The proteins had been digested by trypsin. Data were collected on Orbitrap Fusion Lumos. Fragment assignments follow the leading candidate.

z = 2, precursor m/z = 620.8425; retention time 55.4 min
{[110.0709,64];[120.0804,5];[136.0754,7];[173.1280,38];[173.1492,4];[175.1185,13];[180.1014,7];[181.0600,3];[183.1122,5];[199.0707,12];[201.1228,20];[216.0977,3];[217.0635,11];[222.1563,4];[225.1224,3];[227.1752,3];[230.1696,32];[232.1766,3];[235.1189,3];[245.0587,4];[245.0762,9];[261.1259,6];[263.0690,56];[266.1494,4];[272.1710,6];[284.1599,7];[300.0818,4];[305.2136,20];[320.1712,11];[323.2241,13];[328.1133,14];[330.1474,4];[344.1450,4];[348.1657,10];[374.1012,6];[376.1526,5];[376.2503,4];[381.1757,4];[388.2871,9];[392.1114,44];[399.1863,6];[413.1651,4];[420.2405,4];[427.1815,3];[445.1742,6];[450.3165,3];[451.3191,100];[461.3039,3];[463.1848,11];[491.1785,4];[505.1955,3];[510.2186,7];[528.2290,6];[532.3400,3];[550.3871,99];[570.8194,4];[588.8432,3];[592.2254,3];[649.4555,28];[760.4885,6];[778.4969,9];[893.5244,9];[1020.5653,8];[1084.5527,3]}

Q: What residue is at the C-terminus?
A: K, that is, lysine.

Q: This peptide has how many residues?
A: The peptide is 8 residues long.

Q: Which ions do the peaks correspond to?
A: y1 +K(+304.21) (451.3191); y2 +V (550.3871); y3 +V (649.4555); y4 +E (778.4969); y5 +D (893.5244); b2 +SL (201.1228); b4 +M(+15.99)D (463.1848); b5 +E (592.2254); y4-H2O (760.4885); b2-H2O (183.1122); b3-CH4SO (284.1599); b3-H2O (330.1474); b4-CH4SO (399.1863); b4-H2O (445.1742); b5-CH4SO (528.2290); a2 (173.1280); precursor-CH4SO(2+) (588.8432); int. DE (245.0762); int. LM(+15.99) (261.1259); int. M(+15.99)D (263.0690); int. DEV (344.1450); int. M(+15.99)DE-H2O (374.1012); int. LM(+15.99)D (376.1526); int. M(+15.99)DE (392.1114); int. M(+15.99)DEV (491.1785); int. LM(+15.99)DE (505.1955); cleaved tag (305.2136)

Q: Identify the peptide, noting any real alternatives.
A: SLM(+15.99)DEVVK(+304.21)
Confidence in the match: near certain

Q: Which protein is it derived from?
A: Phosphoglycerate kinase 1 (Pgk1, P09411), residues 354 to 361.

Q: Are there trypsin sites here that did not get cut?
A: Zero missed sites.

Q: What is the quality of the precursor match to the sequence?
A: Theoretical m/z = 620.8425, thus error = -0.1 ppm.